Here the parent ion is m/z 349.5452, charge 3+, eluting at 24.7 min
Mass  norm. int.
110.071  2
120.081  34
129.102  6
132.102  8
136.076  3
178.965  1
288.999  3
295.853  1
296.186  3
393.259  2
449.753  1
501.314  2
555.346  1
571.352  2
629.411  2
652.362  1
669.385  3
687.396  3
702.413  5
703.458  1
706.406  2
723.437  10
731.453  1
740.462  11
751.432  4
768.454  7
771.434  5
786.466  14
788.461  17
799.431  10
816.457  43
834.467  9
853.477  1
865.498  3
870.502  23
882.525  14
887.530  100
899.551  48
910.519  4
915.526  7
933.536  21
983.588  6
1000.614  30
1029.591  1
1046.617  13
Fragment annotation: 120.081 imm(F), 132.102 y1, 393.259 y6^2+, 449.753 b7-17^2+, 501.314 y4, 555.346 internal-NRKR, 629.411 y5, 702.413 b5, 788.461 a6, 799.431 b6-17, 816.457 b6, 882.525 y7-17, 887.530 a7, 899.551 y7, 915.526 b7, 1046.617 prec
Candidate: FNRKRNVL
Match probability: 0.99
Modified residues: none; Mass error: -0.7 ppm; Species: Homo sapiens

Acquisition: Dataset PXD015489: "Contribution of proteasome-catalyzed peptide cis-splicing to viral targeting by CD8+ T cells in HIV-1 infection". Species of origin: Homo sapiens. Experimental condition: strain: C8166; material: T cell line cells; treatment: uninfected; extract: HLA class I-bound peptides (W6/32 immunoprecipitation). No protease step here; the peptides were measured undigested. What were the spectra measured on? Orbitrap Fusion Lumos.